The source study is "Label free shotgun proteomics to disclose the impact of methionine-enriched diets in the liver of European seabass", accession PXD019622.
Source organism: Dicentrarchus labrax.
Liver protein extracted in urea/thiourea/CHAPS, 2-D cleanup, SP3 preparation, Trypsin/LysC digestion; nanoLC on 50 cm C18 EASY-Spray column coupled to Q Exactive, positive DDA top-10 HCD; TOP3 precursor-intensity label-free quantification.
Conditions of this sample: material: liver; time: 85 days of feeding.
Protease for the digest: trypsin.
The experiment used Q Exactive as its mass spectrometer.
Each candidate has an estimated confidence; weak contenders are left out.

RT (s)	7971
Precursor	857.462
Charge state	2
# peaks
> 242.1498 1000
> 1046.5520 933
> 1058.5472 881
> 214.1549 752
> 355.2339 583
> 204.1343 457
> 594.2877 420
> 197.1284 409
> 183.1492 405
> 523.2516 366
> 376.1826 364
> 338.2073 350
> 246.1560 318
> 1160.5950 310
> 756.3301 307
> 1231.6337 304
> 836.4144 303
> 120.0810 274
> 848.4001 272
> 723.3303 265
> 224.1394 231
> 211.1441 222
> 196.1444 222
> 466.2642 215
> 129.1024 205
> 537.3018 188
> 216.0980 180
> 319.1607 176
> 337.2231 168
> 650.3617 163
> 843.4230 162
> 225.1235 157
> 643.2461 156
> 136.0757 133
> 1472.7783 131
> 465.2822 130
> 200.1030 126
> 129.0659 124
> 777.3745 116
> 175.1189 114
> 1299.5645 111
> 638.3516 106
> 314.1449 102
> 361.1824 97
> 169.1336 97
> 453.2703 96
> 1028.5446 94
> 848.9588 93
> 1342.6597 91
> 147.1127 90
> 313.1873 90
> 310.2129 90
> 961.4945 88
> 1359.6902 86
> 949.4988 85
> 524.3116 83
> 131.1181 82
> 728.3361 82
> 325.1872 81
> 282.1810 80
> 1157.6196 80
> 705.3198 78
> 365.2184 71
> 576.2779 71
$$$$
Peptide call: QLLQANPILEAFGN[+0.9840]GK, probability 99%
Modifications: deamidation on N14 | Elemental formula: C77H124N20O24 | Theoretical neutral mass: 1712.9097 Da | Backbone bonds with an ion: 14 of 15 | Source protein: Myosin-9 (LOC127357124, A0A8C4IEE6) | Protein positions: 211-226 | Measured neutral mass: 1712.909 Da
What each peak is:
120.0810  Imm-F
129.1024  y1-H2O
147.1127  y1
183.1492  internal PI-CO
200.1030  internal QA
204.1343  y2
211.1441  internal PI
214.1549  a2
224.1394  b2-H2O
225.1235  b2-NH3
242.1498  b2
313.1873  internal LQA
314.1449  internal QAN
319.1607  y3
325.1872  internal NPI
337.2231  b3-H2O
338.2073  b3-NH3
355.2339  b3
376.1826  y4
453.2703  internal PILE
465.2822  b4-H2O
466.2642  b4-NH3
523.2516  y5
524.3116  internal PILEA
537.3018  b5-NH3
594.2877  y6
650.3617  b6-H2O
705.3198  y7-H2O
723.3303  y7
836.4144  y8
949.4988  y9
1028.5446  y10-H2O
1046.5520  y10
1160.5950  y11
1231.6337  y12
1342.6597  y13-NH3
1359.6902  y13
1472.7783  y14